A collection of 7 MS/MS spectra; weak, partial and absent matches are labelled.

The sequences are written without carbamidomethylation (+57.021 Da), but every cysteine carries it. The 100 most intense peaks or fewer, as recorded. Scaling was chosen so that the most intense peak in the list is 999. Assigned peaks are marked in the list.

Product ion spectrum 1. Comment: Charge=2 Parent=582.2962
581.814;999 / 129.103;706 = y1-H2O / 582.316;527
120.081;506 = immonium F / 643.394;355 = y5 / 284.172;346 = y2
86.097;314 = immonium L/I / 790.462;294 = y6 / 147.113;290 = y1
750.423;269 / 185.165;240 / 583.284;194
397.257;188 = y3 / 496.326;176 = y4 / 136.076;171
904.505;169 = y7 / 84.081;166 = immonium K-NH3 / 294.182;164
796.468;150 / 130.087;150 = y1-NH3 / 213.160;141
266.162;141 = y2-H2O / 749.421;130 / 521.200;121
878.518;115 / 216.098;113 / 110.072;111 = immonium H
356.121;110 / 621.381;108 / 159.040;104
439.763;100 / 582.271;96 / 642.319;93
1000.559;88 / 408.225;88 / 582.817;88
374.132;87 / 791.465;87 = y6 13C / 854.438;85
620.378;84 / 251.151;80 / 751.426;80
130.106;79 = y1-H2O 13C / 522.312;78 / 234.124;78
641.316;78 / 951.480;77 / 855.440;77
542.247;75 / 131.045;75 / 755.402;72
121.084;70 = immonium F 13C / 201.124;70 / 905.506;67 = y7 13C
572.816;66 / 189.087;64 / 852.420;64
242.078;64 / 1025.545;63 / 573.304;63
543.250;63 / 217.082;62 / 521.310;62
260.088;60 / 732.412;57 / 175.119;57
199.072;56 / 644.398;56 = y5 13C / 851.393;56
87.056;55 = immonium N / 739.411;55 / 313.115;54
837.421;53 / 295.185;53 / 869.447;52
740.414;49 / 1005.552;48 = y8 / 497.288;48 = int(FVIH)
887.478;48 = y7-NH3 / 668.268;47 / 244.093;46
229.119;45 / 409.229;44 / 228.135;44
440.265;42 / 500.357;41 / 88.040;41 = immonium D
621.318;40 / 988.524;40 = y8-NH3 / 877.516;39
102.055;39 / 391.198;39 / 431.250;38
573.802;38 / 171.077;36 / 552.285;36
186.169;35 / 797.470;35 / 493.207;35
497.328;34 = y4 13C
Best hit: (ac)-DTNFFVIHK as its M+1 isotope
Probability: 0.90
Next best: -
PTMs: acetylation on the N-terminus | Bond coverage: 8 of 8 | Stretches of unproven order: none

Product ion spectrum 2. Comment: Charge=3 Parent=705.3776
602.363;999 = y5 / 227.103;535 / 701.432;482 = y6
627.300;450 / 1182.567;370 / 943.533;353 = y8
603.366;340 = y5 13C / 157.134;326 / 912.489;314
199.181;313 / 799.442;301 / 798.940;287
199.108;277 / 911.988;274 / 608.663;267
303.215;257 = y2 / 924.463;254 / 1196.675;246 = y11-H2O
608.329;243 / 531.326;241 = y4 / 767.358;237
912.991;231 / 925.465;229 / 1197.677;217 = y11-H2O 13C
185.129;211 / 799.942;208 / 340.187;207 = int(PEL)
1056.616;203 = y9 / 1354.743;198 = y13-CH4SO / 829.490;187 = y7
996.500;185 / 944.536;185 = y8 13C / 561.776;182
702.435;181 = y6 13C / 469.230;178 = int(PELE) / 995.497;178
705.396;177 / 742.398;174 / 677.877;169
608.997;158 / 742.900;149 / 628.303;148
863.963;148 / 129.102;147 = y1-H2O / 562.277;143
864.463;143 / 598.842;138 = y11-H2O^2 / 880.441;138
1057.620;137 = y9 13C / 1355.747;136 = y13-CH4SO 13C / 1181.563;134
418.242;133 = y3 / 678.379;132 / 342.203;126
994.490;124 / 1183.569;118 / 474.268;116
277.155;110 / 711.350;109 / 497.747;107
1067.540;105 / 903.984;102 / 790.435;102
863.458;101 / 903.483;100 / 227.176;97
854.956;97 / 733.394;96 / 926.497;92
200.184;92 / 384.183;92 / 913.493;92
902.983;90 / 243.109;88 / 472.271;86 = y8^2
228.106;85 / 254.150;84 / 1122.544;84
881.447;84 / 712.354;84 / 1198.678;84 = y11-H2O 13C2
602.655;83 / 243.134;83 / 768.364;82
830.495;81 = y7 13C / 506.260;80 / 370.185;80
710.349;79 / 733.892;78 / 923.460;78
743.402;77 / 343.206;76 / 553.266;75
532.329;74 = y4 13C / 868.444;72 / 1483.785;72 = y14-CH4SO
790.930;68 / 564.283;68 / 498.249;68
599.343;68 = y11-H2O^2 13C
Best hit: (ac)-IAPELEGM(ox)SALNQVAIDRK as its M+1 isotope
Probability: 0.90
Next best: -
PTMs: acetylation on the N-terminus and oxidation on M8 | Bond coverage: 8 of 18 | Stretches of unproven order: I1-A10, R18-K19

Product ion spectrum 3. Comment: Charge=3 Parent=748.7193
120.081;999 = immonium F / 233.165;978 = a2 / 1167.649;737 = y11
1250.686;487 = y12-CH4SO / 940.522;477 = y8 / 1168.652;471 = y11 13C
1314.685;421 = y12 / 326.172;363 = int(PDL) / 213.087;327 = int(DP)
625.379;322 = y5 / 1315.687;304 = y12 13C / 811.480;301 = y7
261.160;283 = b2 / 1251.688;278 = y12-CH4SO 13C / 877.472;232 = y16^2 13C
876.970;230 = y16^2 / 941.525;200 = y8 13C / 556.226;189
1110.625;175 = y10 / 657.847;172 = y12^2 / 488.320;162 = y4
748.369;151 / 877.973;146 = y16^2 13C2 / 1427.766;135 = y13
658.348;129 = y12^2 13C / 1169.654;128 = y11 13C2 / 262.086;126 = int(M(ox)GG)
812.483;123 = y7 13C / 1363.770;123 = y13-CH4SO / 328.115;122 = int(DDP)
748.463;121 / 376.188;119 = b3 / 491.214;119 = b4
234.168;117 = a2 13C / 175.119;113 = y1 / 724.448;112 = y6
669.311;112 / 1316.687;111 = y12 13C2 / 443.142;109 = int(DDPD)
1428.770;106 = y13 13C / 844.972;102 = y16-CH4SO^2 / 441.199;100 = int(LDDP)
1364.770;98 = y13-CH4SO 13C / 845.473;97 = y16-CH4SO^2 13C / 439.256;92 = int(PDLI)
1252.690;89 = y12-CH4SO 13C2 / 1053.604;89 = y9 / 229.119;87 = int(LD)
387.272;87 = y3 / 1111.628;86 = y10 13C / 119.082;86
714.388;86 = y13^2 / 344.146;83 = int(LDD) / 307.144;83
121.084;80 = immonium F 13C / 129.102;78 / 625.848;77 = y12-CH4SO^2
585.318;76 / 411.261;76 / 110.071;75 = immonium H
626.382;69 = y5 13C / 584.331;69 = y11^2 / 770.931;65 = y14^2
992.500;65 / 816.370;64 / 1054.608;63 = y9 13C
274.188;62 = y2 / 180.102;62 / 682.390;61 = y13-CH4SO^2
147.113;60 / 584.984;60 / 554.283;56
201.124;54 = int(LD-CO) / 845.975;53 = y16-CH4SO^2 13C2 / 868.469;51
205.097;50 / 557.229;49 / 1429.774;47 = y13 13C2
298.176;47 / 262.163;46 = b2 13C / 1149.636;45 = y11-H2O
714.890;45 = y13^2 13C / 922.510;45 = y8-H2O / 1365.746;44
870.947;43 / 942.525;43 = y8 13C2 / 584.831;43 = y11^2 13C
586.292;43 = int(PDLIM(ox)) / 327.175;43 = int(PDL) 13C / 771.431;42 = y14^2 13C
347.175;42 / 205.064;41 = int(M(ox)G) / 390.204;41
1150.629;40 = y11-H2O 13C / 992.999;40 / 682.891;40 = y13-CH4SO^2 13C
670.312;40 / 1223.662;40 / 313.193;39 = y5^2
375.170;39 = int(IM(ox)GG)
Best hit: FLDDPDLIM(ox)GGIESVHTLVR as its M+1 isotope
Probability: 0.99
Next best: -
PTMs: oxidation on M9 | Bond coverage: 17 of 19 | Stretches of unproven order: F1-L2, P5-D6

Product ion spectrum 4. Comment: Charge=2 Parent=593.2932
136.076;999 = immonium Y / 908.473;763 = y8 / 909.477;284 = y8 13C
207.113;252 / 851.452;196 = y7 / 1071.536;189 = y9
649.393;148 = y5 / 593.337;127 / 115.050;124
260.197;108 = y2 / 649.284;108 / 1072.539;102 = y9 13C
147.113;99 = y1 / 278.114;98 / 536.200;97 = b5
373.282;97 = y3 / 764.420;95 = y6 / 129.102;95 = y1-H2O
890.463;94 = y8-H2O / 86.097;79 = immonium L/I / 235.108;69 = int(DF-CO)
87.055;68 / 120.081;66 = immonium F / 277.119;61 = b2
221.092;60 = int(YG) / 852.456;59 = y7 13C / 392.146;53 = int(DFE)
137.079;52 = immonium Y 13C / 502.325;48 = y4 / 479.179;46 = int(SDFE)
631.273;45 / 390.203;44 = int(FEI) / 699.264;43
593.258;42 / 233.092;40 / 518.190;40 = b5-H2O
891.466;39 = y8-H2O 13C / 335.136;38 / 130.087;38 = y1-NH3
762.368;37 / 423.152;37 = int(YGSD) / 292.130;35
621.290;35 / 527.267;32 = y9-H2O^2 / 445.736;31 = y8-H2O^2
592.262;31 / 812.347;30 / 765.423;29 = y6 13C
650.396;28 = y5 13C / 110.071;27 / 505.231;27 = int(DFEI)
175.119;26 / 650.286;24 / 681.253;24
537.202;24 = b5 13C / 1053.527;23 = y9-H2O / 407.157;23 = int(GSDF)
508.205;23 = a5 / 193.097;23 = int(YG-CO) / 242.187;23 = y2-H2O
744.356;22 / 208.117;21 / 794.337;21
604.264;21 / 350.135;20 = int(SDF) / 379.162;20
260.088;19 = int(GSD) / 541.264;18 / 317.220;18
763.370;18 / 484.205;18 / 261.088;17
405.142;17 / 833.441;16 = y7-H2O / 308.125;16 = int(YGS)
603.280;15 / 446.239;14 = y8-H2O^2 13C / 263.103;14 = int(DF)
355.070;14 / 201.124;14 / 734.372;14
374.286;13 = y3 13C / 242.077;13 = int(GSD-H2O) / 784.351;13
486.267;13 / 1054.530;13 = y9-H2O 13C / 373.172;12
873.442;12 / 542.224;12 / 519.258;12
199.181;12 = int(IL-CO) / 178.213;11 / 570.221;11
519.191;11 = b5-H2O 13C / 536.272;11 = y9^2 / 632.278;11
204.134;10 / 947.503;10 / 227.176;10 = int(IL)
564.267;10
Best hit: (ac)-AYGSDFEILK as its M+1 isotope
Probability: 0.90
Next best: -
PTMs: acetylation on the N-terminus | Bond coverage: 9 of 9 | Stretches of unproven order: none

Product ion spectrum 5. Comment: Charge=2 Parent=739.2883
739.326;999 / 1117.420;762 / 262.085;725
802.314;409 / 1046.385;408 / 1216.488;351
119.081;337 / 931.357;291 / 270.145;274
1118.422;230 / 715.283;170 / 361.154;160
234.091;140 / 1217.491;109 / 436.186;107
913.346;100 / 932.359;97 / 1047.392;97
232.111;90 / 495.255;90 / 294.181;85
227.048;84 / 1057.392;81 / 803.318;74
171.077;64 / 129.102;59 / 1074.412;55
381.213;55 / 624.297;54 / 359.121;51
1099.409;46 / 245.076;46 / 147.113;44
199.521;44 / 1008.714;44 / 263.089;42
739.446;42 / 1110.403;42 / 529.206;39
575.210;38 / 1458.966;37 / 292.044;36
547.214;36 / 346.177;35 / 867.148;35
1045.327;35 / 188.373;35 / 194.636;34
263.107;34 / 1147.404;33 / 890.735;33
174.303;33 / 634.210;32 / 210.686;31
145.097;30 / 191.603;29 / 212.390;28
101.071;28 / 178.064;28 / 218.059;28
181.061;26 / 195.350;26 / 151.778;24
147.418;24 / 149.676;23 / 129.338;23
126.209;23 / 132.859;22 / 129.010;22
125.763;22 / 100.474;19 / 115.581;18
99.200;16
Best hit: no peptide assigned

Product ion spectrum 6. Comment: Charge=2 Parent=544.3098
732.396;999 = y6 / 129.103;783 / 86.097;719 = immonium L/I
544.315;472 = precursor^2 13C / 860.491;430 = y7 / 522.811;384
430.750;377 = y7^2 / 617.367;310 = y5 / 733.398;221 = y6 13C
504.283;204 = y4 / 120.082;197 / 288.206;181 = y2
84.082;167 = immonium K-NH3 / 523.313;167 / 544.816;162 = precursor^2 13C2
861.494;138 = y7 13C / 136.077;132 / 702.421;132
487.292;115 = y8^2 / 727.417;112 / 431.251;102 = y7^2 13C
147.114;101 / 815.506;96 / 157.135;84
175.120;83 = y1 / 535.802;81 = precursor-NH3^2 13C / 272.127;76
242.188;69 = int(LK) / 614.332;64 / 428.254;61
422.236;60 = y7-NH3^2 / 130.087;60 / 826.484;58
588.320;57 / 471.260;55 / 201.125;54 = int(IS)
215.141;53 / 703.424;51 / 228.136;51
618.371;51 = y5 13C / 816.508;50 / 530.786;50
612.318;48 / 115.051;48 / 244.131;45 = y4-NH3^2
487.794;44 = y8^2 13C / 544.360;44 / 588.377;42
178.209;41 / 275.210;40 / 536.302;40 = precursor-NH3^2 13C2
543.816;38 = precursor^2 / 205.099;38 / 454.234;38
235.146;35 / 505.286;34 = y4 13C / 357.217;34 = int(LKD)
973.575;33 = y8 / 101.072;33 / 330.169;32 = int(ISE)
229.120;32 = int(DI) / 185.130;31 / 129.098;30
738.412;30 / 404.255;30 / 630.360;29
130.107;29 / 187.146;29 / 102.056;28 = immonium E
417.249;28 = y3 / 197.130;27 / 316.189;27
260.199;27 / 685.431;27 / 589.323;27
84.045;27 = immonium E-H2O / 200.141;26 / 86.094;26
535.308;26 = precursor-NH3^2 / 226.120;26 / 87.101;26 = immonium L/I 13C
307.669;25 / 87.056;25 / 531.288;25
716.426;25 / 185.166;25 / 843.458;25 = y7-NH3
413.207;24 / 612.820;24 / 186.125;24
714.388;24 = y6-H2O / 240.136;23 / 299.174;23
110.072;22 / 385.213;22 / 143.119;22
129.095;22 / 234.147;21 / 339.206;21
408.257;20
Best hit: (ac)-ALKDISELR as its M+1 isotope
Probability: 0.90
Next best: -
PTMs: acetylation on the N-terminus | Bond coverage: 8 of 8 | Stretches of unproven order: none

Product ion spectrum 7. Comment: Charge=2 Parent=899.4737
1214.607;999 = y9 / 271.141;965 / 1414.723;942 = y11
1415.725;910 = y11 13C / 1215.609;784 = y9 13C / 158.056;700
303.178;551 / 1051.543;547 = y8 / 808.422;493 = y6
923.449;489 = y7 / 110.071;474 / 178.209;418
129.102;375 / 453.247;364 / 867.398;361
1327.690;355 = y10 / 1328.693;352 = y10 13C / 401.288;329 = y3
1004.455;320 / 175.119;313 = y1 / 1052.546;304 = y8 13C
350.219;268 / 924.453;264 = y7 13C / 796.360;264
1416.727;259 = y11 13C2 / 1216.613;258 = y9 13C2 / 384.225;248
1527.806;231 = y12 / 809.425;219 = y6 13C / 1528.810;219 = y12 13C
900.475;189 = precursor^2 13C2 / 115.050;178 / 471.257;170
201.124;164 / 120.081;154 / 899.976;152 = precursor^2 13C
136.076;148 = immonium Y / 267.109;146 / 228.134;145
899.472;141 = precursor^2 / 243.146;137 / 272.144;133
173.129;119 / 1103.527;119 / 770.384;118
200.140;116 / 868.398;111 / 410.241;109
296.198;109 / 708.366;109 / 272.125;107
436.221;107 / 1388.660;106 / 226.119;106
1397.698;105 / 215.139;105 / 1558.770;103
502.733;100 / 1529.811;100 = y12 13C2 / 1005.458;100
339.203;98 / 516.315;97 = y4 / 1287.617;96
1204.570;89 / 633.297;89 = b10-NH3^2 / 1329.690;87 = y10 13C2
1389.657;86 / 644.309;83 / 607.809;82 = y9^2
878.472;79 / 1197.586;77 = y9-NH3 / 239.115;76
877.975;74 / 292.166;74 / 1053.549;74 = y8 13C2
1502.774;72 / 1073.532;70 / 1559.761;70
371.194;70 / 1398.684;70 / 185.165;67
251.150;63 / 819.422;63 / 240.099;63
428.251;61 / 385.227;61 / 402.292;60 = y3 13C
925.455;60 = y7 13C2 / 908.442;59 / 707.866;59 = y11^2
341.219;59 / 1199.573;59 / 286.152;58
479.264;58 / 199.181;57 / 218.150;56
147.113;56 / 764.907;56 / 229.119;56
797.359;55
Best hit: (ac)-N(deam)LLSIYKDYEDLIR
Probability: 0.99
Next best: -
PTMs: acetylation on the N-terminus and deamidation on N1 | Bond coverage: 10 of 13 | Stretches of unproven order: N1-L2, Y9-E10

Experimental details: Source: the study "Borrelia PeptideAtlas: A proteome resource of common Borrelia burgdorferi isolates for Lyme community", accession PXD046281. Taxonomy: Borreliella burgdorferi.